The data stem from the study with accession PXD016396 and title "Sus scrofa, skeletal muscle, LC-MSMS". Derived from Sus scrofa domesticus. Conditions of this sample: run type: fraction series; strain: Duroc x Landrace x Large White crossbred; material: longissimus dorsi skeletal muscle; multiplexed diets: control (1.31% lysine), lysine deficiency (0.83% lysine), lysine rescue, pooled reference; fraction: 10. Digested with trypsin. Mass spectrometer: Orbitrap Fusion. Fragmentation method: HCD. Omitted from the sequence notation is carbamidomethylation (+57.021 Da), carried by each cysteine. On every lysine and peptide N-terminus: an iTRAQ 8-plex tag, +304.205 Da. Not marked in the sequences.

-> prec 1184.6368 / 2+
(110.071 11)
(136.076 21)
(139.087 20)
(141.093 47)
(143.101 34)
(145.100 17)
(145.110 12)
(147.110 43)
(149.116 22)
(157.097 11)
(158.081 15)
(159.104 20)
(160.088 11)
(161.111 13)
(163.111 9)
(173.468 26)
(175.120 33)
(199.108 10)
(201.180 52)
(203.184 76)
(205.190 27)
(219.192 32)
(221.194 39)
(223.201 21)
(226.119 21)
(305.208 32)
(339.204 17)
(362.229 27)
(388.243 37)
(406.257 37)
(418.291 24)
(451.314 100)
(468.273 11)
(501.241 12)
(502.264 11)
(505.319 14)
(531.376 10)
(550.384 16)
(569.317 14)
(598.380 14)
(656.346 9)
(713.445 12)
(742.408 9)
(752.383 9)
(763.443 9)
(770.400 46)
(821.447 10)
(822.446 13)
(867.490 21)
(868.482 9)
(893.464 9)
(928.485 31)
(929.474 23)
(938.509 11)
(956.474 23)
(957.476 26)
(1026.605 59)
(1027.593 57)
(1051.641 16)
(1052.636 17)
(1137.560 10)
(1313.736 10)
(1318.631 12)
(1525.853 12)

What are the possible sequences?
TYSNWPTYPQLYVK
Confidence: very high

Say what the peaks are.
y1	451.314
y2	550.384
y3	713.445
y6	1051.641
b1	406.257
b2	569.317
b3	656.346
b4	770.400
b5	956.474
b4-18	752.383
b7-17	1137.560
PQL internal	339.204
YPQL internal	502.264
immonium Y	136.076
b5 iso1	957.476
y6 iso1	1052.636

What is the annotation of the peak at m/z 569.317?
Identity of m/z 569.317: b2 - the first 2 residues (TY), charge 1+.

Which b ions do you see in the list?
b1, b2, b3, b4 and b5.

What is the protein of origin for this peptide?
Glutaredoxin 3 (A0A8D1IYL5), residues 294 to 307; the same sequence is also encoded elsewhere (other genes: 17).